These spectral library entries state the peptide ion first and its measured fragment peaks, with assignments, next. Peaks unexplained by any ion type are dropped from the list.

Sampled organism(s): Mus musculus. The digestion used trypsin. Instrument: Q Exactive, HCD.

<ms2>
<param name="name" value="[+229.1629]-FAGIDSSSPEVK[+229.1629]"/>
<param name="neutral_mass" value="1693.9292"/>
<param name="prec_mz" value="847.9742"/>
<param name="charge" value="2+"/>
<masses>1318.7000 1247.6698 1220.5995 1077.5624 994.5046 976.4921 966.5114 962.5366 907.4731 889.4622 879.4769 875.5045 820.4410 788.4733 733.4092 701.4404 618.3815 590.3868 505.2977 475.3449 448.2763 420.2809 377.2390 376.2761 349.2440 230.1705 227.1028</masses>
<heights>28 38 60 53 66 46 38 163 57 37 24 42 45 62 347 306 116 85 267 240 201 68 335 459 195 999 45</heights>
<ann>"y11" "y10" "b10" "y8" "b8" "b8-H2O" "a8" "y7" "b7" "b7-H2O" "a7" "y6" "b6" "y5" "b5" "y4" "b4" "a4" "b3" "y2" "b2" "a2" "b1" "y1" "a1" "intact tag" "PE internal"</ann>
</ms2>
P(correct): 99%